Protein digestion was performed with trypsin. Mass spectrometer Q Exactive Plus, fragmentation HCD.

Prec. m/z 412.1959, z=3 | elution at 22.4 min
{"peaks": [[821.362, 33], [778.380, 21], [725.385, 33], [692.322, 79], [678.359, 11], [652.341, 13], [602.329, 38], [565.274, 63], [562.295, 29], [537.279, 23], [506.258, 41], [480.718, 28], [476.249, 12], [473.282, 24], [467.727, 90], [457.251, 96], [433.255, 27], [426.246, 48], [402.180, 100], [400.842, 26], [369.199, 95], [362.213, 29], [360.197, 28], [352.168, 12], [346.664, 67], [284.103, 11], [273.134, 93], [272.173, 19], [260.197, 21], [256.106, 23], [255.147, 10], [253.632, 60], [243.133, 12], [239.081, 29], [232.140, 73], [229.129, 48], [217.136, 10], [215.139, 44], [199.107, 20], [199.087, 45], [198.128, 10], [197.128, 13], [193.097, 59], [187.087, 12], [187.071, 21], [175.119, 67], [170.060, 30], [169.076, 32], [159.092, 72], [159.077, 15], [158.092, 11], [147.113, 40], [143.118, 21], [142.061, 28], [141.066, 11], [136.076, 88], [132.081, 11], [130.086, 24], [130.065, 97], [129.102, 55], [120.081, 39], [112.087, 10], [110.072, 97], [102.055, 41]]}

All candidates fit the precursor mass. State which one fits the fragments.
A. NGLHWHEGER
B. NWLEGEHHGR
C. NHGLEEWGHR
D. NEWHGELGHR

The answer is B. The b and y ions that match come to 1 for A, 9 for B, 2 for C and 2 for D.

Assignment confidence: almost certain, 99%
Marked peaks: y1 = 175.119, y2 = 232.140, y3 = 369.199, y4 = 506.258, y4^2 = 253.632, y6 = 692.322, y6^2 = 346.664, y7 = 821.362, y8^2 = 467.727, y1-NH3 = 158.092, y3-NH3 = 352.168, y7-H2O^2 = 402.180, b2-NH3 = 284.103, a2 = 273.134, int. EG-CO = 159.077, int. EG = 187.071, int. LE-CO = 215.139, int. LE = 243.133, imm. E = 102.055, imm. H = 110.072, imm. R-NH3 = 112.087, imm. W = 159.092